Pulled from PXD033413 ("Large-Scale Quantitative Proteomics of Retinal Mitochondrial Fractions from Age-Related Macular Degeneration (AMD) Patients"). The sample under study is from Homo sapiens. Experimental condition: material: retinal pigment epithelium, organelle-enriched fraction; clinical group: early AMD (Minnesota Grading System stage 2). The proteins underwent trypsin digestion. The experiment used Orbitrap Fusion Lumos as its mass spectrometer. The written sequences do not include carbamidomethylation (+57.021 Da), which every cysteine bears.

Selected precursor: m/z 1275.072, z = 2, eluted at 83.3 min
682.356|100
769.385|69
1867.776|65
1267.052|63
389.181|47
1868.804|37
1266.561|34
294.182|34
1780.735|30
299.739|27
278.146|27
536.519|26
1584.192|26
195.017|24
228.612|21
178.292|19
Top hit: DILSDNSGREDSENTFSPYQFK
Certainty: tentative, 60%
Runners-up: something unlisted (tentative, 40%)
Measured neutral mass: 2548.129 Da
Marked peaks: 682.356 [y5], 769.385 [y6], 1867.776 [b17], 1267.052 [prec-NH3++ iso1], 389.181 [int PYQ], 1266.561 [prec-NH3++], 294.182 [y2], 1780.735 [b16]